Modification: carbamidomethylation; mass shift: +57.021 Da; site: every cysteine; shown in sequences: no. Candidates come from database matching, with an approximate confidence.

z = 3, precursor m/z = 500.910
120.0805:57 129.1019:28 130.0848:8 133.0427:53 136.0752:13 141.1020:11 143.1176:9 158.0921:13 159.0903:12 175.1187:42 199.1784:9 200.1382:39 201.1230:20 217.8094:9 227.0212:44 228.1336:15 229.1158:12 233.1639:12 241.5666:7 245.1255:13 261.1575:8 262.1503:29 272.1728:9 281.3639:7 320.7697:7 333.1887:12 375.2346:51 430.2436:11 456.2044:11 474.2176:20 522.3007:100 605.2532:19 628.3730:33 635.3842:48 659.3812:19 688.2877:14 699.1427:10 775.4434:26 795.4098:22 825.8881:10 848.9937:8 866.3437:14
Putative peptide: KEDTMTCLFLSR
Probability correct: 0.99
Modified residues: only the fixed ones; Molecular formula: C63H105N17O21S2; Calculated monoisotopic mass: 1499.7112 Da; Matched intensity: 60%; Backbone bonds with an ion: 8 of 11; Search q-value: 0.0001; Protein: ATPase MORC2 (MORC2, Q9Y6X9); Residues: 121-132; Order not fixed by the main ion series: K1-T4
Annotation:
imm(F) 120.0805
imm(C(cam)) 133.0427
y1-NH3+ 158.0921
y1+ 175.1187
int(LS) 201.1230
int(LF-CO) 233.1639
y2-NH3+ 245.1255
int(LF) 261.1575
y2+ 262.1503
y3+ 375.2346
b4-H2O+ 456.2044
b4+ 474.2176
y4+ 522.3007
b5+ 605.2532
y5+ 635.3842
b6-H2O+ 688.2877
y6+ 795.4098
b7+ 866.3437

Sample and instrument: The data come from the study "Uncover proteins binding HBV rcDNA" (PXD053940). Sampled organism(s): Homo sapiens. Sample details: strain: HepG2-NTCP-K7; material: cell extract; time: 5 min; extract: streptavidin bead pull-down, urea elution. Digestion of the proteins employed trypsin. The instrument was Orbitrap Exploris 480, and the fragmentation method was HCD.